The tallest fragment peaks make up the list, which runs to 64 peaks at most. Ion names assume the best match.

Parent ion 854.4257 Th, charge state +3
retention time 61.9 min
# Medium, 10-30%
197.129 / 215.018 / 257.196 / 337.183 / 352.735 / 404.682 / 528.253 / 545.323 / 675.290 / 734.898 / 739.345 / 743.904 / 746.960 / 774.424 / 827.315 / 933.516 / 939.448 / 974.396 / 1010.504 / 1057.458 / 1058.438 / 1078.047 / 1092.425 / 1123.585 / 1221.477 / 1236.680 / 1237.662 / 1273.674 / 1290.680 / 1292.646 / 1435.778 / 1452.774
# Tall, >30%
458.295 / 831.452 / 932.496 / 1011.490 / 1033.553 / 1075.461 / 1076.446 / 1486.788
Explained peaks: y4 = 458.295 | y5 +S = 545.323 | y7 +TQ = 774.424 | y8 +G = 831.452 | y9 +T = 932.496 | y10 +T = 1033.553 | y13 +GTV = 1290.680 | y15 +PV = 1486.788 | y15²⁺ = 743.904 | b5 = 528.253 | b6 +M(+15.99) = 675.290 | b9 +QNG = 974.396 | b10 +T = 1075.461 | y13-NH3 = 1273.674 | y15-H2O²⁺ = 734.898 | b7-CH4SO = 739.345 | b10-H2O = 1057.458 | b10-NH3 = 1058.438 | PV internal = 197.129
Best candidate: HGYAVM(+15.99)QNGTPVGTVTTGTQSPTLK
Match confidence: strong
Modifications: oxidation on M6
Elemental formula: C109H177N31O38S
Theoretical neutral mass: 2560.2592 Da
Intensity explained: 59%
Backbone bonds with an ion: 11 of 24
Protein: Aminomethyltransferase (gcvT, A0ABN3ZFM5)
Taxon: Bacillus atrophaeus
Precursor neutral mass: 2560.255 Da

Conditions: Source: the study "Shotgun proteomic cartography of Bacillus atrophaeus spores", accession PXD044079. The sample derives from Bacillus atrophaeus ATCC 9372. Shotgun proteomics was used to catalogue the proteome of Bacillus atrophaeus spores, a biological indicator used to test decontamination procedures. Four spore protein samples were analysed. Conditions of this sample: strain: ATCC 9372; material: spores; extract: SDS-PAGE single band, trypsin digest. Peptides were generated by digestion with trypsin. The instrument in this experiment was Q Exactive HF.